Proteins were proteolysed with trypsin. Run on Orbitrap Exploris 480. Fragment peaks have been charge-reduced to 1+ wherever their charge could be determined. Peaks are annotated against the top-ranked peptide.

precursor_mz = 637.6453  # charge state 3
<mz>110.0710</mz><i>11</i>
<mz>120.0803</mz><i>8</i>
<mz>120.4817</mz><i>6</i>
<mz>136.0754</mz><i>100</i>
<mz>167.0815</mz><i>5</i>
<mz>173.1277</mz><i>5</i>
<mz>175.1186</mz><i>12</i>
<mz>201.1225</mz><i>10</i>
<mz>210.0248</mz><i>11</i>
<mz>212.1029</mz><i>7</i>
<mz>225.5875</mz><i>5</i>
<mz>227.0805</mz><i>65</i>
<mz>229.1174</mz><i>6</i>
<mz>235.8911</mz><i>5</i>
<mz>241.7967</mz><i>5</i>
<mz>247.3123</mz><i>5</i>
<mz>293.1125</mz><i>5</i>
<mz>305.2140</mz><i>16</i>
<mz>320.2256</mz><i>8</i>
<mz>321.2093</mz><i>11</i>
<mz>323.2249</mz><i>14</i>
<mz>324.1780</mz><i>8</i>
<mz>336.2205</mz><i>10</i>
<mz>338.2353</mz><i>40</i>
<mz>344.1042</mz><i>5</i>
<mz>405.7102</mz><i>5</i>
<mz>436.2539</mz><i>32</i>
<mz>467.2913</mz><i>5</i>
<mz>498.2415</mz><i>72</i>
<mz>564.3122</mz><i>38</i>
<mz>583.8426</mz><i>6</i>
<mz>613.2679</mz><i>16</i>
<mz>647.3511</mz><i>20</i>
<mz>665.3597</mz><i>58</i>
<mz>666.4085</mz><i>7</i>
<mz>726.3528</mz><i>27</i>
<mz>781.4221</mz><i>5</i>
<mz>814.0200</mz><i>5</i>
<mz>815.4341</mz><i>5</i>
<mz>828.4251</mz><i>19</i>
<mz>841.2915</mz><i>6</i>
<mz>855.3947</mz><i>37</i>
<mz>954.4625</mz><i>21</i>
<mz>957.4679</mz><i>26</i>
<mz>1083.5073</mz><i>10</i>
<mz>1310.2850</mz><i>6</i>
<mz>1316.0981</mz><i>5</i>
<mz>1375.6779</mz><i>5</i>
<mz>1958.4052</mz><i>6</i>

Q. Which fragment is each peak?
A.
| m/z | ion |
|---|---|
| 175.1186 | y1 |
| 498.2415 | y4 |
| 613.2679 | y5 |
| 726.3528 | y6 |
| 855.3947 | y7 |
| 954.4625 | y8 |
| 1083.5073 | y9 |
| 436.2539 | b1 |
| 564.3122 | b2 |
| 665.3597 | b3 |
| 828.4251 | b4 |
| 957.4679 | b5 |
| 647.3511 | b3-H2O |
| 201.1225 | EV-CO internal |
| 229.1174 | EV internal |
| 293.1125 | YE internal |
| 110.0710 | imm. H |
| 136.0754 | imm. Y |
| 305.2140 | intact tag |

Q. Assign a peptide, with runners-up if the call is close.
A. [TMTpro]-MQTYEVELDGHER
Certainty: 0.99
Next best: none close

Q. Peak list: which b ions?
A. b1, b2, b3, b4 and b5.

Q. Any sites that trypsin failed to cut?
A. Missed sites: 0.

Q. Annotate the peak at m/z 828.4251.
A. m/z 828.4251 is assigned as b4, that is, the first 4 residues (MQTY), charge 1+.

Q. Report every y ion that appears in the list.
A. y1, y4, y5, y6, y7, y8 and y9.